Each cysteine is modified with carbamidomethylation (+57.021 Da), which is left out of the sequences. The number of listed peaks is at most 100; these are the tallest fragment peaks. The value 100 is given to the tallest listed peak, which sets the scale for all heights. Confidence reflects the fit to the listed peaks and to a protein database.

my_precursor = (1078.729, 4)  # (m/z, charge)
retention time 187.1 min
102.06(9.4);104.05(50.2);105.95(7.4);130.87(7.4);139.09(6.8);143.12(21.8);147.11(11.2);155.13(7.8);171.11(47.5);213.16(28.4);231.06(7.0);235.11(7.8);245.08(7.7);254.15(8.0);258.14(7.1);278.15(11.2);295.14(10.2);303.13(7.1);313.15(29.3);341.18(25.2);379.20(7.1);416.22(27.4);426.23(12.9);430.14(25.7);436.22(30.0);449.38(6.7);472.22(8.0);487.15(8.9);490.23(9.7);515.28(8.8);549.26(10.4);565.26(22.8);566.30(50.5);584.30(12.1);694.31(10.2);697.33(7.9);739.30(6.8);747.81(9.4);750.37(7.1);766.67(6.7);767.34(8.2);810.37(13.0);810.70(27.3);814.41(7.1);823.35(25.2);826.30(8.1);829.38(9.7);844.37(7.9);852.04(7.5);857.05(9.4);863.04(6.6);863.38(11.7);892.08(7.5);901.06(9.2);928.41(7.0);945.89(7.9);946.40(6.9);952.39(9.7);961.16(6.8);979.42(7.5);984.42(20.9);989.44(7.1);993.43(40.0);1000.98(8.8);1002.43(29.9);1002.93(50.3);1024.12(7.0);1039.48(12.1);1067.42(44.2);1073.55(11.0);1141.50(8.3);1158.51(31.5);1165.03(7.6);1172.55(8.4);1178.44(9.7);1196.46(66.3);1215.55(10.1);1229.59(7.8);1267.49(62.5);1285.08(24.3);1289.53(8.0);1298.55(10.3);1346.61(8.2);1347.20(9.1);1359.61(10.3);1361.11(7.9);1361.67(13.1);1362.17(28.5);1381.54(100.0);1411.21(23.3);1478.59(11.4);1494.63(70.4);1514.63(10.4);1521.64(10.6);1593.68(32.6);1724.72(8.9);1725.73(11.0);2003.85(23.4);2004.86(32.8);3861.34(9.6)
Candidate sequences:
1) VASTMTDGANTMIEHDDTLPSQLGTMVINAEDEEEEGTMK isolated at M+1: high, 90%
PTMs: none
Matched intensity: 64%
Backbone bonds with an ion: 21 of 39
Protein match: Serine/threonine-protein kinase 4 (STK4, Q13043)
Observed mass: 4310.887 Da (M+1 peak)
Assigned peaks:
m/z 102.06: imm(E)
m/z 104.05: imm(M)
m/z 143.12: a2
m/z 147.11: y1
m/z 171.11: b2
m/z 213.16: int(VI)
m/z 231.06: int(DD)
m/z 245.08: int(ED)
m/z 258.14: b3
m/z 278.15: y2
m/z 295.14: int(PSQ-18)
m/z 313.15: int(PSQ)
m/z 341.18: b4-18
m/z 379.20: y3
m/z 426.23: int(LPSQ)
m/z 436.22: y4
m/z 472.22: b5-18
m/z 490.23: b5
m/z 565.26: y5
m/z 584.30: int(PSQLGT)
m/z 694.31: y6
m/z 739.30: y13-17(2+)
m/z 747.81: y13(2+)
m/z 823.35: y7
m/z 945.89: b18(2+)
m/z 952.39: y8
m/z 989.44: y18-18(2+)
m/z 993.43: b19-18(2+)
m/z 1002.43: b19(2+)
m/z 1002.93: b19(2+) 13C
m/z 1067.42: y9
m/z 1158.51: b22(2+)
m/z 1178.44: y10-18
m/z 1196.46: y10
m/z 1267.49: y11
m/z 1285.08: b25-18(2+)
m/z 1359.61: b26(2+)
m/z 1381.54: y12
m/z 1494.63: y13
m/z 1593.68: y14
m/z 1724.72: y15
m/z 1725.73: y15 13C
m/z 2003.85: b19
m/z 2004.86: b19 13C

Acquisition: Taxon: Homo sapiens. Recorded for this sample: material: cells; strain: 143B.TK- and its rho0 derivative (mixed); method: SILAC labelling, Q Exactive; silac mix: rho0 cells versus parental 143B.TK- cells. For digestion, trypsin was used. Fragmentation: HCD.